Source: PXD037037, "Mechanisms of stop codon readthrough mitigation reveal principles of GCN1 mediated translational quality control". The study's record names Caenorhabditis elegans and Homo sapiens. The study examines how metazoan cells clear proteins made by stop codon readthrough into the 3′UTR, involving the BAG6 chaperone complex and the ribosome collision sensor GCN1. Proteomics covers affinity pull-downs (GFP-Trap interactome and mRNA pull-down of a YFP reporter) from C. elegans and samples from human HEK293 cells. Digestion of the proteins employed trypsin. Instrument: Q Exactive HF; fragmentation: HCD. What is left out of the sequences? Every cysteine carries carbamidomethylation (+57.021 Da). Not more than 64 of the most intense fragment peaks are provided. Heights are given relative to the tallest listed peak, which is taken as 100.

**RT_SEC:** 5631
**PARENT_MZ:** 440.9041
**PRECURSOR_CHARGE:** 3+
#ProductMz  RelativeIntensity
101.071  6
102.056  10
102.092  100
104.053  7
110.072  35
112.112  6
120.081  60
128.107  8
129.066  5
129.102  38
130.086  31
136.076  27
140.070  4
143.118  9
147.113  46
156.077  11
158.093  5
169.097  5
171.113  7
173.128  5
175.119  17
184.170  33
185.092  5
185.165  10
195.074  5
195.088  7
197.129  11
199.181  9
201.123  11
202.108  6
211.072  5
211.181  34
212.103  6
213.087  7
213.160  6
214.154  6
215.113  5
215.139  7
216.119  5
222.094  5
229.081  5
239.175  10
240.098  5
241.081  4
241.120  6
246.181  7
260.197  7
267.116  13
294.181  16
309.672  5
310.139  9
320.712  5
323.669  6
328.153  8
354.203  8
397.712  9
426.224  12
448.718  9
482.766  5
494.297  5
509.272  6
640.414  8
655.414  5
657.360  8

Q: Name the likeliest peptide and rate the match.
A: QEVLGHYSIFK
Probability: 0.99

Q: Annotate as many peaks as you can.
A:
120.081 immonium F
147.113 y1
129.102 y1-H2O
110.072 immonium H
130.086 y1-NH3
136.076 immonium Y
294.181 y2
426.224 y7 2+
102.056 immonium E
397.712 y6 2+
448.718 b8-H2O 2+
657.360 y5
101.071 a1
509.272 b5-H2O
323.669 b6-H2O 2+
482.766 y8 2+
240.098 b2-H2O
494.297 y4
241.081 b2-NH3

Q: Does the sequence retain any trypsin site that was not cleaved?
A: No.